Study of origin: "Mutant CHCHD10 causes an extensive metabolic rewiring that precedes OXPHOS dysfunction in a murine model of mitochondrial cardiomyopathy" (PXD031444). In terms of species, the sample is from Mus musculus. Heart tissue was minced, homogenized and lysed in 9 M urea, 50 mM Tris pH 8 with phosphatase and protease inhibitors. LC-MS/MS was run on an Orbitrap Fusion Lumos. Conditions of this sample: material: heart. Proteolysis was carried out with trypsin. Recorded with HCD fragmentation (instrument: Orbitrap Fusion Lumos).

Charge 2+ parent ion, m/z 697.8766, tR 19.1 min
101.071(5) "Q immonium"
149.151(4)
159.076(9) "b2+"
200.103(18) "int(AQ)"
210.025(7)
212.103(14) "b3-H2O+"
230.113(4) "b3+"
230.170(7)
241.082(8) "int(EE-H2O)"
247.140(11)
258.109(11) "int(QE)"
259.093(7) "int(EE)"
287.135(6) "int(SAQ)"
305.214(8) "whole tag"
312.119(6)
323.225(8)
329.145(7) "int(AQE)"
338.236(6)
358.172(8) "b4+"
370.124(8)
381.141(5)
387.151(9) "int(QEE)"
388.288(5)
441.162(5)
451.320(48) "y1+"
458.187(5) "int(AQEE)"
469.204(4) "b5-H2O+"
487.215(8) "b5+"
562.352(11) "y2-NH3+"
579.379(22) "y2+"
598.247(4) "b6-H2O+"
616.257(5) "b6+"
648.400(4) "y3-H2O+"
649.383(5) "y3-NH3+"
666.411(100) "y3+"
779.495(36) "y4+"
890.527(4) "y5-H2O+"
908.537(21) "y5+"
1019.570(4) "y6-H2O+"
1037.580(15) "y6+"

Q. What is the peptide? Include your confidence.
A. ASAQEEISQK[+304.2071] (99%)